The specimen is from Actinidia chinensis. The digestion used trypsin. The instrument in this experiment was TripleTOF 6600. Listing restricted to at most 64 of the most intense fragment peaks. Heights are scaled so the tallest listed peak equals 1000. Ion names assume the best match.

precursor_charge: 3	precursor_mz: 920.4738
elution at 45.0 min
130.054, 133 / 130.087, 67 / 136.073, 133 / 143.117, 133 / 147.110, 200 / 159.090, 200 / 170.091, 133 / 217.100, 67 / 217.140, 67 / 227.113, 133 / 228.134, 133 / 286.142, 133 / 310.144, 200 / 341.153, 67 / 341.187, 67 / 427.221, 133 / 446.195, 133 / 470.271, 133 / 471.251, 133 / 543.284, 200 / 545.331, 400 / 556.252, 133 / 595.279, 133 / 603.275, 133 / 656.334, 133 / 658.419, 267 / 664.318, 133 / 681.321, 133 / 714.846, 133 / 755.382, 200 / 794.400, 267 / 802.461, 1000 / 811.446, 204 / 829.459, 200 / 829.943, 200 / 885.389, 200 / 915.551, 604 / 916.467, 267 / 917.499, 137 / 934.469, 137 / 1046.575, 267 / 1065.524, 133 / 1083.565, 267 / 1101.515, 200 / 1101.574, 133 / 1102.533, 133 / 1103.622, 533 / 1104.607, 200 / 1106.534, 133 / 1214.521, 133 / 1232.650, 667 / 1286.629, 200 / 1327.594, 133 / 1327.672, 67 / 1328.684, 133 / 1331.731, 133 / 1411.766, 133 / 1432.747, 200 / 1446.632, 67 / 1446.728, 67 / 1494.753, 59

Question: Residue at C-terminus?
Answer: Lysine, K.

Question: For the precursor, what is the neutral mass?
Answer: The calculation (m/z − 1.00728) × 3 returns 2758.400 Da.

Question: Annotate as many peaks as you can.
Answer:
| m/z | ion |
|---|---|
| 147.110 | y1 |
| 545.331 | y5 |
| 658.419 | y6 |
| 802.461 | y8 |
| 915.551 | y9 |
| 1046.575 | y10 |
| 1103.622 | y11 |
| 1232.650 | y12 |
| 1331.731 | y13 |
| 1432.747 | y14 |
| 829.943 | y16++ |
| 471.251 | b4 |
| 916.467 | b9 |
| 1101.574 | b11 |
| 1327.672 | b13 |
| 130.087 | y1-NH3 |
| 811.446 | b8-H2O |
| 286.142 | int. VEG |
| 427.221 | int. PETV |

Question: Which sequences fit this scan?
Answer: {"QLTQGSTISANPETVEGMLGSLGDLLK": 0.99}

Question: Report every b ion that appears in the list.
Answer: b4, b9, b11 and b13.

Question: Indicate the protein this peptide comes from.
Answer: Serine/threonine-protein phosphatase 6 regulatory subunit like (CEY00_Acc25243, A0A2R6PY93), residues 282 to 308.